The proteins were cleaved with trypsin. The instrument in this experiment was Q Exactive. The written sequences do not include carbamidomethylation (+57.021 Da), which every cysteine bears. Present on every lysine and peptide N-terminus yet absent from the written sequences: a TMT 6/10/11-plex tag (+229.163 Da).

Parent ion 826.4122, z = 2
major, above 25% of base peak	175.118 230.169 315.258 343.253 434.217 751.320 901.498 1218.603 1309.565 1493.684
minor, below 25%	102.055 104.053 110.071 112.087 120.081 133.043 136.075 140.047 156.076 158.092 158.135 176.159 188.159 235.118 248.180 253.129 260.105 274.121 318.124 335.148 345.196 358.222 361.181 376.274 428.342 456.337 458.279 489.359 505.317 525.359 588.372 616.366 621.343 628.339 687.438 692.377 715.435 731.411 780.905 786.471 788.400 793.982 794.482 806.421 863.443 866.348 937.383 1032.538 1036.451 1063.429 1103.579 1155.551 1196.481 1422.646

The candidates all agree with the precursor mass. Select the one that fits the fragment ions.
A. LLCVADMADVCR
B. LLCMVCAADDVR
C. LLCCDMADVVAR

Answer: A
Matched ions (b and y): 18 for A, 7 for B and 7 for C.

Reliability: 0.99
Peak labels:
104.053: imm M
112.087: imm R-NH3
133.043: imm C(cam)
158.092: y1-NH3
175.118: y1
230.169: intact tag
260.105: int(CV)
274.121: int(LC)
315.258: a1
318.124: y2-NH3
335.148: y2
343.253: b1
428.342: a2
434.217: y3
456.337: b2
588.372: a3
616.366: b3
687.438: a4
715.435: b4
751.320: y6
786.471: b5
866.348: y7
901.498: b6
937.383: y8
1032.538: b7
1036.451: y9
1103.579: b8
1196.481: y10
1218.603: b9
1309.565: y11